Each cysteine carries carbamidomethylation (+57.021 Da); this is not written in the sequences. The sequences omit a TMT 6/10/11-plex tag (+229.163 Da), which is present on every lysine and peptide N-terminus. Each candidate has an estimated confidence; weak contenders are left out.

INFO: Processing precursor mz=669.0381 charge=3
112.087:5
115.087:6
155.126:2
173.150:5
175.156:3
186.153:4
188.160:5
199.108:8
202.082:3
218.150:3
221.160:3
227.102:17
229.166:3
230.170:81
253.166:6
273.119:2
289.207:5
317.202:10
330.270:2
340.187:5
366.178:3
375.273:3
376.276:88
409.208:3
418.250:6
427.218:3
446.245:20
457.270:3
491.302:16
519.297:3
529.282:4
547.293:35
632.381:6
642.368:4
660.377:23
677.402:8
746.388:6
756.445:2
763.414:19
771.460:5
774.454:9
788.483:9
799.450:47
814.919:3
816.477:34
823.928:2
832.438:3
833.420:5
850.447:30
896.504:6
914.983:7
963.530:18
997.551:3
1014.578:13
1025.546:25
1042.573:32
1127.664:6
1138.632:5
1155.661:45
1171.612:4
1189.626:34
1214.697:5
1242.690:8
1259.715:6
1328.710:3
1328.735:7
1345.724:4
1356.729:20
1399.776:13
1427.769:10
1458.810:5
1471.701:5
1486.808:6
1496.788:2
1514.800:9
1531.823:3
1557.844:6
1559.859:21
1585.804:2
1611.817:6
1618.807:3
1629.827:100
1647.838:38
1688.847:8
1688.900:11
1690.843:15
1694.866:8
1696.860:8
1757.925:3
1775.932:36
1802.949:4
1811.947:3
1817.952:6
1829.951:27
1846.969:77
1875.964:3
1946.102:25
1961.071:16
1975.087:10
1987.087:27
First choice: SETIRPELSNASDK [confident]
Elemental formula: C79[13C]8H147N21[15N]2O30
Precursor mass error: +1.6 ppm
Matched intensity: 68%
Bonds covered: 13 of 13
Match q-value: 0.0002
Organism: Staphylococcus aureus
Precursor neutral mass: 2004.092 Da
Identified fragments:
* 376.276 = y1 +K
* 491.302 = y2 +D
* 763.414 = y5 +NAS
* 850.447 = y6 +S
* 963.530 = y7 +L
* 1189.626 = y9 +PE
* 1345.724 = y10 +R
* 1458.810 = y11 +I
* 1559.859 = y12 +T
* 1688.900 = y13 +E
* 317.202 = b1 +S
* 446.245 = b2 +E
* 547.293 = b3 +T
* 660.377 = b4 +I
* 816.477 = b5 +R
* 457.270 = b6 2+ +P
* 1042.573 = b7 +E
* 1155.661 = b8 +L
* 1242.690 = b9 +S
* 1356.729 = b10 +N
* 1427.769 = b11 +A
* 1514.800 = b12 +S
* 1629.827 = b13 +D
* 746.388 = y5-NH3
* 832.438 = y6-H2O
* 833.420 = y6-NH3
* 1171.612 = y9-H2O
* 1328.710 = y10-NH3
* 529.282 = b3-H2O
* 642.368 = b4-H2O
* 799.450 = b5-NH3
* 896.504 = b6-NH3
* 1025.546 = b7-NH3
* 1138.632 = b8-NH3
* 1496.788 = b12-H2O
* 1611.817 = b13-H2O
* 289.207 = a1
* 418.250 = a2
* 519.297 = a3
* 632.381 = a4
* 788.483 = a5
* 1014.578 = a7
* 1127.664 = a8
* 1214.697 = a9
* 1328.735 = a10
* 1399.776 = a11
* 1486.808 = a12
* 199.108 = int PE-CO
* 202.082 = int SN
* 227.102 = int PE
* 273.119 = int SNA
* 340.187 = int PEL
* 427.218 = int PELS
* 112.087 = imm(R-NH3)
* 230.170 = intact tag

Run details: Organism(s): Staphylococcus aureus. Conditions of this sample: tmt mix: ticagrelor doses and temperatures (2D thermal proteome profiling). The digesting enzyme was trypsin. Spectrometer: Q Exactive.